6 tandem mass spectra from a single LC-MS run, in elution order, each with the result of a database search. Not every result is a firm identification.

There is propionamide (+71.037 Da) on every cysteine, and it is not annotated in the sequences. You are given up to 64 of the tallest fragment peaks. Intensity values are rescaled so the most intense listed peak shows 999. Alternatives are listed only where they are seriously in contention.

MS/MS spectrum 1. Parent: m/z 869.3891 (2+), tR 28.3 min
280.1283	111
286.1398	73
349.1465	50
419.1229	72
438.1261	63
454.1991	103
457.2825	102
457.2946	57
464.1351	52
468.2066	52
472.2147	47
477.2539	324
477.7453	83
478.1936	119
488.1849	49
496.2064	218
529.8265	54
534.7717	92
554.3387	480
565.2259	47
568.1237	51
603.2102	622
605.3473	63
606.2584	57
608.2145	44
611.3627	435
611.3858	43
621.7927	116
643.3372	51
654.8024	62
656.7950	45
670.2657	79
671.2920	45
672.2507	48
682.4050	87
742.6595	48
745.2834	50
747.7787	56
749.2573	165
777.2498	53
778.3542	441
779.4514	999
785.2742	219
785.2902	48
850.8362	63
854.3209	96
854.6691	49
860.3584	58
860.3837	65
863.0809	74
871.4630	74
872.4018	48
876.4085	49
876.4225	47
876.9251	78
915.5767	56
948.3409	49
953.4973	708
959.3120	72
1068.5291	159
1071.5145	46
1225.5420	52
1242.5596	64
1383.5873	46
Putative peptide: EAPSECN[Ammonia-loss]CPAGPPGKR
Posterior probability: 40%
Close rivals: none found
Peak annotations:
280.1283	111	b(3)-H2O
286.1398	73	?
349.1465	50	?
419.1229	72	?
438.1261	63	?
454.1991	103	?
457.2825	102	y(4)
457.2946	57	?
464.1351	52	?
468.2066	52	?
472.2147	47	?
477.2539	324	y(9)++
477.7453	83	?
478.1936	119	?
488.1849	49	?
496.2064	218	b(5)-H2O
529.8265	54	?
534.7717	92	?
554.3387	480	y(5)
565.2259	47	?
568.1237	51	?
603.2102	622	?
605.3473	63	?
606.2584	57	?
608.2145	44	?
611.3627	435	y(6)
611.3858	43	?
621.7927	116	?
643.3372	51	?
654.8024	62	?
656.7950	45	?
670.2657	79	?
671.2920	45	?
672.2507	48	?
682.4050	87	y(7)
742.6595	48	?
745.2834	50	?
747.7787	56	?
749.2573	165	?
777.2498	53	?
778.3542	441	?
779.4514	999	y(8)
785.2742	219	b(7)
785.2902	48	?
850.8362	63	?
854.3209	96	?
854.6691	49	?
860.3584	58	?
860.3837	65	p-H2O++
863.0809	74	?
871.4630	74	?
872.4018	48	?
876.4085	49	?
876.4225	47	?
876.9251	78	?
915.5767	56	?
948.3409	49	?
953.4973	708	y(9)
959.3120	72	b(8)
1068.5291	159	?
1071.5145	46	?
1225.5420	52	?
1242.5596	64	?
1383.5873	46	?

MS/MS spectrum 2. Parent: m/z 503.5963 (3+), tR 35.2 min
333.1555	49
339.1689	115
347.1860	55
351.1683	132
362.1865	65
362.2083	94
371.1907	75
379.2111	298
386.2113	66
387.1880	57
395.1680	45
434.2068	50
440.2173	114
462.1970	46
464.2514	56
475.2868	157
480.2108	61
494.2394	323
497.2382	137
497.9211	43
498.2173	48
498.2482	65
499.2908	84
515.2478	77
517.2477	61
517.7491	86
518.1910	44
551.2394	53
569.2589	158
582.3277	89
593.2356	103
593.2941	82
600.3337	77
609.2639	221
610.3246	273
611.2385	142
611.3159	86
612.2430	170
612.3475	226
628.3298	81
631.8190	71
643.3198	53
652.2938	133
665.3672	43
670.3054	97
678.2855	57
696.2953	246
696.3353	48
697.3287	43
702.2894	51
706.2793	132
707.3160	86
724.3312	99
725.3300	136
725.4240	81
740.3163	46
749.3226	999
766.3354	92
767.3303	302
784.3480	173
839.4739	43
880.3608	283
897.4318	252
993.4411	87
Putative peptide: QLDTET[Dehydrated]NLHLNTK
Posterior probability: 25%
Close rivals: QLDT[Dehydrated]ETNLHLNTK, 25%; QLD[Dehydrated]TETNLHLNTK, 20%; QLDTE[Dehydrated]TNLHLNTK, 10%
Positional isomers that this scan does not fully resolve.
Peak annotations, taking the likeliest candidate:
333.1555	49	?
339.1689	115	b(3)-H2O
347.1860	55	?
351.1683	132	?
362.1865	65	?
362.2083	94	?
371.1907	75	?
379.2111	298	?
386.2113	66	?
387.1880	57	?
395.1680	45	?
434.2068	50	?
440.2173	114	b(4)-H2O
462.1970	46	?
464.2514	56	?
475.2868	157	y(4)
480.2108	61	?
494.2394	323	?
497.2382	137	?
497.9211	43	p-NH3+++
498.2173	48	?
498.2482	65	?
499.2908	84	?
515.2478	77	?
517.2477	61	?
517.7491	86	b(9)++
518.1910	44	?
551.2394	53	?
569.2589	158	b(5)-H2O
582.3277	89	?
593.2356	103	?
593.2941	82	?
600.3337	77	?
609.2639	221	?
610.3246	273	?
611.2385	142	?
611.3159	86	?
612.2430	170	?
612.3475	226	y(5)
628.3298	81	?
631.8190	71	?
643.3198	53	?
652.2938	133	b(6)-H2O
665.3672	43	?
670.3054	97	b(6)
678.2855	57	?
696.2953	246	?
696.3353	48	?
697.3287	43	?
702.2894	51	?
706.2793	132	?
707.3160	86	?
724.3312	99	?
725.3300	136	?
725.4240	81	y(6)
740.3163	46	?
749.3226	999	?
766.3354	92	b(7)-H2O
767.3303	302	?
784.3480	173	b(7)
839.4739	43	y(7)
880.3608	283	?
897.4318	252	b(8)
993.4411	87	?

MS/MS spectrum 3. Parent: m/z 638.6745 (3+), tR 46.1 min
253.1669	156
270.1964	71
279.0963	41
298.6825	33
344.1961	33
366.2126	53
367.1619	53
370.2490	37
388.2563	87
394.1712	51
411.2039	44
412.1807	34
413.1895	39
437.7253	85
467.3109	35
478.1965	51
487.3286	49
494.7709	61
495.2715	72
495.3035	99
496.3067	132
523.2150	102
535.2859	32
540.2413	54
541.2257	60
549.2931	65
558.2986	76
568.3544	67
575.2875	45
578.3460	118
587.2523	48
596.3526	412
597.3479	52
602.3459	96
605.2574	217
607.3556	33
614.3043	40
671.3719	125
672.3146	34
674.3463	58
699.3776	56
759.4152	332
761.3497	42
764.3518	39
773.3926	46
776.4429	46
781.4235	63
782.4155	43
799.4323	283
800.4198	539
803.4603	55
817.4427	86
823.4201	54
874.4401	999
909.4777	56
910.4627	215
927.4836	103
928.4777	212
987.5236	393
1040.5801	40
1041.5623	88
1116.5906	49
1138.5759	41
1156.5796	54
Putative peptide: LRPQTYDLQE[Dehydrated]SNVQLK
Posterior probability: 70%
Close rivals: LRPQTYDLQES[Dehydrated]NVQLK, 15%
Positional isomers that this scan does not fully resolve.
Peak annotations, taking the likeliest candidate:
253.1669	156	b(2)-NH3
270.1964	71	b(2)
279.0963	41	int. YD
298.6825	33	b(5)++
344.1961	33	?
366.2126	53	?
367.1619	53	?
370.2490	37	?
388.2563	87	y(3)
394.1712	51	?
411.2039	44	?
412.1807	34	int. E[Dehydrated]SNV
413.1895	39	?
437.7253	85	b(7)++
467.3109	35	a(4)
478.1965	51	?
487.3286	49	y(4)
494.7709	61	?
495.2715	72	?
495.3035	99	b(4)
496.3067	132	?
523.2150	102	?
535.2859	32	?
540.2413	54	?
541.2257	60	?
549.2931	65	b(9)-H2O++
558.2986	76	b(9)++
568.3544	67	a(5)
575.2875	45	?
578.3460	118	b(5)-H2O
587.2523	48	?
596.3526	412	b(5)
597.3479	52	?
602.3459	96	?
605.2574	217	int. PQTYD
607.3556	33	?
614.3043	40	?
671.3719	125	y(6)-NH3
672.3146	34	?
674.3463	58	?
699.3776	56	?
759.4152	332	b(6)
761.3497	42	?
764.3518	39	?
773.3926	46	?
776.4429	46	?
781.4235	63	y(7)-H2O
782.4155	43	y(7)-NH3
799.4323	283	y(7)
800.4198	539	?
803.4603	55	?
817.4427	86	?
823.4201	54	?
874.4401	999	b(7)
909.4777	56	y(8)-H2O
910.4627	215	y(8)-NH3
927.4836	103	y(8)
928.4777	212	?
987.5236	393	b(8)
1040.5801	40	y(9)
1041.5623	88	?
1116.5906	49	?
1138.5759	41	y(10)-NH3
1156.5796	54	?

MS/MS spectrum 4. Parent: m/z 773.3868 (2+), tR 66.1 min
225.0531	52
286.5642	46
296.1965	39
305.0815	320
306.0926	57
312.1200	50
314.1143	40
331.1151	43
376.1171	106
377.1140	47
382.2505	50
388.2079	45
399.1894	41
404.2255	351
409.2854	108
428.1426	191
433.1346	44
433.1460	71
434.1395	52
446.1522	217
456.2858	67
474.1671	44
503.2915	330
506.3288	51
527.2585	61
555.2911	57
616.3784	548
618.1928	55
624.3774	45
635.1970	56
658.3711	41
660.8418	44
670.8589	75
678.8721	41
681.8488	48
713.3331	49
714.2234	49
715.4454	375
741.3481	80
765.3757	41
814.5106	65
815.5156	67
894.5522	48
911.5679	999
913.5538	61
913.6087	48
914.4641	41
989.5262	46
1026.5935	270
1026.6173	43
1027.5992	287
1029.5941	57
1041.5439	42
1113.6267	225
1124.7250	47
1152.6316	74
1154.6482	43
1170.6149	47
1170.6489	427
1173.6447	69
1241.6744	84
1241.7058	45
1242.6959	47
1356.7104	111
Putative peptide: [Carbamyl]-M[Oxidation]NAGSDPVVIVSAAR
Posterior probability: 85%
Close rivals: none found
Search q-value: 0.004
Peak annotations:
225.0531	52	?
286.5642	46	?
296.1965	39	int. PVV
305.0815	320	?
306.0926	57	?
312.1200	50	?
314.1143	40	?
331.1151	43	?
376.1171	106	?
377.1140	47	?
382.2505	50	?
388.2079	45	?
399.1894	41	int. SDPV
404.2255	351	y(4)
409.2854	108	?
428.1426	191	?
433.1346	44	?
433.1460	71	b(4)
434.1395	52	?
446.1522	217	?
456.2858	67	y(9)++
474.1671	44	?
503.2915	330	y(5)
506.3288	51	?
527.2585	61	?
555.2911	57	?
616.3784	548	y(6)
618.1928	55	?
624.3774	45	?
635.1970	56	?
658.3711	41	?
660.8418	44	?
670.8589	75	?
678.8721	41	?
681.8488	48	?
713.3331	49	?
714.2234	49	?
715.4454	375	y(7)
741.3481	80	?
765.3757	41	?
814.5106	65	y(8)
815.5156	67	y(8) isotope
894.5522	48	y(9)-NH3
911.5679	999	y(9)
913.5538	61	?
913.6087	48	?
914.4641	41	?
989.5262	46	?
1026.5935	270	y(10)
1026.6173	43	?
1027.5992	287	y(10) isotope
1029.5941	57	?
1041.5439	42	?
1113.6267	225	y(11)
1124.7250	47	?
1152.6316	74	y(12)-H2O
1154.6482	43	?
1170.6149	47	?
1170.6489	427	y(12)
1173.6447	69	?
1241.6744	84	y(13)
1241.7058	45	?
1242.6959	47	?
1356.7104	111	?

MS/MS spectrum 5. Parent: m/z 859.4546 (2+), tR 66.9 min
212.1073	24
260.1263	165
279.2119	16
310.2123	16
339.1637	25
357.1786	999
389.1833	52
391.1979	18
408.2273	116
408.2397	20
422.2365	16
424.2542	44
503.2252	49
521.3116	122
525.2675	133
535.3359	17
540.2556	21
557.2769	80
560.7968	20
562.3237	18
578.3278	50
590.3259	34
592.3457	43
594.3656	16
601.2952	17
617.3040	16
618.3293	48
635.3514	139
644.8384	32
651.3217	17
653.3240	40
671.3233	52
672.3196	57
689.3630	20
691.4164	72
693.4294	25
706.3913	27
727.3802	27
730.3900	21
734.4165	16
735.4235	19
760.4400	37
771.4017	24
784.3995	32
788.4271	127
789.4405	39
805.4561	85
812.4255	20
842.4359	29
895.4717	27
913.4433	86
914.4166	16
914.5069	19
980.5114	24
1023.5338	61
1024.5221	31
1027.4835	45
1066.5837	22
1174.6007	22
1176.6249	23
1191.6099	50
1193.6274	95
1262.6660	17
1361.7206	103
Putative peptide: AVPNPVINPYQPAPPSG
Posterior probability: 90%
Close rivals: none found
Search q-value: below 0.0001
Peptide ends: one end was not made by the enzyme
Peak annotations:
212.1073	24	?
260.1263	165	y(3)
279.2119	16	?
310.2123	16	int. PVI
339.1637	25	y(4)-H2O
357.1786	999	y(4)
389.1833	52	int. PYQ
391.1979	18	?
408.2273	116	int. VPNP
408.2397	20	?
422.2365	16	?
424.2542	44	int. NPVI
503.2252	49	int. NPYQ
521.3116	122	int. PNPVI
525.2675	133	y(6)
535.3359	17	?
540.2556	21	?
557.2769	80	?
560.7968	20	?
562.3237	18	?
578.3278	50	b(6)
590.3259	34	?
592.3457	43	?
594.3656	16	?
601.2952	17	?
617.3040	16	?
618.3293	48	?
635.3514	139	int. PNPVIN
644.8384	32	?
651.3217	17	?
653.3240	40	y(7)
671.3233	52	?
672.3196	57	?
689.3630	20	?
691.4164	72	b(7)
693.4294	25	?
706.3913	27	?
727.3802	27	?
730.3900	21	?
734.4165	16	?
735.4235	19	?
760.4400	37	?
771.4017	24	?
784.3995	32	?
788.4271	127	b(8)-NH3
789.4405	39	?
805.4561	85	b(8)
812.4255	20	?
842.4359	29	?
895.4717	27	?
913.4433	86	y(9)
914.4166	16	?
914.5069	19	?
980.5114	24	?
1023.5338	61	?
1024.5221	31	?
1027.4835	45	y(10)
1066.5837	22	?
1174.6007	22	?
1176.6249	23	?
1191.6099	50	?
1193.6274	95	b(11)
1262.6660	17	?
1361.7206	103	b(13)

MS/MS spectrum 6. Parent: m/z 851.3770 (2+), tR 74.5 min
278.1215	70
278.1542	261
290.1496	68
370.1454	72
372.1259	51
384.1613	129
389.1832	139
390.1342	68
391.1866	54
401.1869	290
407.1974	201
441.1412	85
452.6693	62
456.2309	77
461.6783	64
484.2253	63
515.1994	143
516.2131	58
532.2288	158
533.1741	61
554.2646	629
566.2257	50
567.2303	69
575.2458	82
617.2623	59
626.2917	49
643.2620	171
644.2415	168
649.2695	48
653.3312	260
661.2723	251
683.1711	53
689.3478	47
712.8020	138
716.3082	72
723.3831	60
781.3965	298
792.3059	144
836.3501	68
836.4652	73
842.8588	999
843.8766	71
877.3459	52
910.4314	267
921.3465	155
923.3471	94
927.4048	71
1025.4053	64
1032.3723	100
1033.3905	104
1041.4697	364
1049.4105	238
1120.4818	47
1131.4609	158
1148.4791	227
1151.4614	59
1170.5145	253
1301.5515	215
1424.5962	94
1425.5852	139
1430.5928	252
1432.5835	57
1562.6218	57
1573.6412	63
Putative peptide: no peptide assigned

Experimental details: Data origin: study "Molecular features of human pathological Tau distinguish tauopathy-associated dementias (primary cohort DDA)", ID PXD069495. The biological material was derived from Homo sapiens. Proteolysis: trypsin. MS/MS acquired on timsTOF Pro.